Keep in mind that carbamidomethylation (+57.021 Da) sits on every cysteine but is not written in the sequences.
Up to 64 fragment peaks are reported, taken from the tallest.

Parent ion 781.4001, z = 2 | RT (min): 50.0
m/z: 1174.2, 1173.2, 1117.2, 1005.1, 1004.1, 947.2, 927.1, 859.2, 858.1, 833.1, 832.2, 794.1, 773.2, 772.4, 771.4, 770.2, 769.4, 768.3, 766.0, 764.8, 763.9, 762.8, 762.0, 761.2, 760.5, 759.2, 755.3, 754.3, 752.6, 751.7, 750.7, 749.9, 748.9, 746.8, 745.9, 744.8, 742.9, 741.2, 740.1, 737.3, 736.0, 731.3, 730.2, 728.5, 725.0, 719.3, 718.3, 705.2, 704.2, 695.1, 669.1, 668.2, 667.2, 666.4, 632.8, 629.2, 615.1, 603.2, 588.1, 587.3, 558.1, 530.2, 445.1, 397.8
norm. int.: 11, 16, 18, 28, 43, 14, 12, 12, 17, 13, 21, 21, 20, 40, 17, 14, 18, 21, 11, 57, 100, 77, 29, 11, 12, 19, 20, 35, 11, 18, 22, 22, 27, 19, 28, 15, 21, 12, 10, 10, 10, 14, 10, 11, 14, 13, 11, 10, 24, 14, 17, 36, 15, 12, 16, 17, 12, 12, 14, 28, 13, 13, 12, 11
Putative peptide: ILAM[+15.9949]IGDGATDLEAR (prob. 85%) / TLVMIGDGATDLEAR (prob. 10%)
Another sequence also explains some of the peaks.
Modifications: oxidation on M4
Formula: C65H112N18O24S
Backbone bonds with an ion: 8 of 14
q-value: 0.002
Residues the ladder does not order: G8-A9, D11-R15
Annotated peaks, assuming the first: 445.1 = b4, 530.2 = a5, 558.1 = b5, 603.2 = y5, 615.1 = b6, 632.8 = y12²⁺, 668.2 = y13²⁺, 704.2 = y6, 705.2 = y6 isotope, 730.2 = b7, 772.4 = p-H2O²⁺, 832.2 = y8, 833.1 = y8 isotope, 858.1 = b9, 947.2 = y9, 1004.1 = y10, 1005.1 = y10 isotope, 1117.2 = y11

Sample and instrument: Digest: trypsin. Fragmentation: CID. The fragment scans are low resolution (about ±0.5 m/z).